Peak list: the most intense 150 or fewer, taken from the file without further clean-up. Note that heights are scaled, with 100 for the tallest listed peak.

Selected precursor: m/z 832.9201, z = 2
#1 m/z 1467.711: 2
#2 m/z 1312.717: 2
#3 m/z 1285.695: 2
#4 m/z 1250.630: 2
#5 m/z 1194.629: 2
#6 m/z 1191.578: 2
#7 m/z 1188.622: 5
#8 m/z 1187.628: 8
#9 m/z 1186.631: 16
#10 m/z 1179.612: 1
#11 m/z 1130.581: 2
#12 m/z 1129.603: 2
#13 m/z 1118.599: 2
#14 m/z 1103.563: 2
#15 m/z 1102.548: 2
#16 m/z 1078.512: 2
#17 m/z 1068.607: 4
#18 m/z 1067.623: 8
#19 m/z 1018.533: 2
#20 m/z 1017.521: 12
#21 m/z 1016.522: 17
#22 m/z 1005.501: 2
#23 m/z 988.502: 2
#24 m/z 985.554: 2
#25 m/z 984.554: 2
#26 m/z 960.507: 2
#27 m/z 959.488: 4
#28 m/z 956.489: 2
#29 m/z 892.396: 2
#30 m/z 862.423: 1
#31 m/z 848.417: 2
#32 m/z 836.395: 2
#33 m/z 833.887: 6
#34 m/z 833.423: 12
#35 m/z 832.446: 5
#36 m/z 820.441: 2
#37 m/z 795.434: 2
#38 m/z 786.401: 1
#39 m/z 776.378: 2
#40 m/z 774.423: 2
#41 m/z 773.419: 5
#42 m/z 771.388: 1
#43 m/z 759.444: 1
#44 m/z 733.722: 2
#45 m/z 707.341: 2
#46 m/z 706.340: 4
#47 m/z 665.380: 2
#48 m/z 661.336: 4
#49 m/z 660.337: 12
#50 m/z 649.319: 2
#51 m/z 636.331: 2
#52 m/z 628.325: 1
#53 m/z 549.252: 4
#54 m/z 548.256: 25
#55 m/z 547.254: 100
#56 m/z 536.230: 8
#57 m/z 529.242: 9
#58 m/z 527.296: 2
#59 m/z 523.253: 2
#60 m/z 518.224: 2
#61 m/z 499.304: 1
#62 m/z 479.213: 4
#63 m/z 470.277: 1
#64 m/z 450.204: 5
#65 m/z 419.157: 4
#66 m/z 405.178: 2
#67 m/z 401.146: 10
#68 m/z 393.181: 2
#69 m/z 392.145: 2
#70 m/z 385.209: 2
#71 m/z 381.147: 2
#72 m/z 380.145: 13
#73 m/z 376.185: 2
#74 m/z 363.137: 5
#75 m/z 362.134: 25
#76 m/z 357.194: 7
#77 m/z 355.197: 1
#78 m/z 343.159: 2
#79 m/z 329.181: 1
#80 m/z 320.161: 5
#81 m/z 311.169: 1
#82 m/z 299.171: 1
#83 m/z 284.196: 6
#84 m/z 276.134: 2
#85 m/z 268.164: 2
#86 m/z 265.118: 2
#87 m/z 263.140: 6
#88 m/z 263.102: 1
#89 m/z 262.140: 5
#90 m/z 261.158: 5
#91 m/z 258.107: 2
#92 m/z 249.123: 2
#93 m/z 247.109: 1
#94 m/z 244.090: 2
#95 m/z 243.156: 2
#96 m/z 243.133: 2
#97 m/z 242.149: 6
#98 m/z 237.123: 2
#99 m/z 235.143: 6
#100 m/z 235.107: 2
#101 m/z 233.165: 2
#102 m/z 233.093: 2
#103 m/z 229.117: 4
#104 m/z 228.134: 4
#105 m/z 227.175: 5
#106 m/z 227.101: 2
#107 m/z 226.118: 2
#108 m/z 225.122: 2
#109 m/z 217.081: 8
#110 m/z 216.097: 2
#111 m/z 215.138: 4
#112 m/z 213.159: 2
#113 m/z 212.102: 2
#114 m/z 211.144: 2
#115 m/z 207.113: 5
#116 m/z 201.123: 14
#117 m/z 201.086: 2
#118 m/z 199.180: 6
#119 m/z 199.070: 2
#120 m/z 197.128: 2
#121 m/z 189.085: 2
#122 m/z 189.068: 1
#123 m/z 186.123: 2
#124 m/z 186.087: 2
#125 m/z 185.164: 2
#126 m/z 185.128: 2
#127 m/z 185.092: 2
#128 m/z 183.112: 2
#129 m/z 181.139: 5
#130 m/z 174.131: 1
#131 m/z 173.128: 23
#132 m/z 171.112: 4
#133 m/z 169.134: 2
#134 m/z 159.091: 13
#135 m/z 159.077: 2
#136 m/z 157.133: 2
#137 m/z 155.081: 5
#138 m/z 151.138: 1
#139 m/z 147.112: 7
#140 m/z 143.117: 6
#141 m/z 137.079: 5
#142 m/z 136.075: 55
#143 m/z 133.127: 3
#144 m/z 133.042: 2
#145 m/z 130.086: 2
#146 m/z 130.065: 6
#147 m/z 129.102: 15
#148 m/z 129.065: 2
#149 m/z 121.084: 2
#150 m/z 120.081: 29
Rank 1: DTYVGIGWLIPGMDK
How sure: almost certain
PTMs: none | Error: -1.4 ppm | Intensity explained: 63% | Organism: Homo sapiens | Residues whose order the peaks leave open: D1-T2
Ions assigned:
y1-H2O	129.102
y1-NH3	130.086
immonium Y	136.075
immonium Y M+1	137.079
internal-GI-CO	143.117
y1	147.112
internal-PG	155.081
immonium W	159.091
internal-GI	171.112
internal-GM	189.068
a2	189.085
b2-H2O	199.070
internal-LI-CO	199.180
internal-IP	211.144
b2	217.081
internal-LI	227.175
internal-GIG	228.134
internal-YV-CO	235.143
internal-TY-CO	237.123
internal-TY-H2O	247.109
y2	262.140
internal-YV	263.140
internal-TY	265.118
internal-IPG	268.164
internal-YVG	320.161
internal-IGW	357.194
b3-H2O	362.134
b3-H2O M+1	363.137
b3	380.145
b3 M+1	381.147
y3	393.181
internal-PGMD	401.146
y4	450.204
internal-IGWL	470.277
b4	479.213
b5-H2O	518.224
y5-H2O	529.242
b5	536.230
y5	547.254
y5 M+1	548.256
b6	649.319
y6	660.337
y6 M+1	661.336
b7	706.340
b7 M+1	707.341
y7	773.419
y7 M+1	774.423
b9	1005.501
y9	1016.522
y9 M+1	1017.521
y9 M+2	1018.533
y10	1129.603
y11	1186.631
y11 M+1	1187.628
y11 M+2	1188.622
y12	1285.695

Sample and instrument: The sample under study is from Homo sapiens. The fragments were produced by HCD.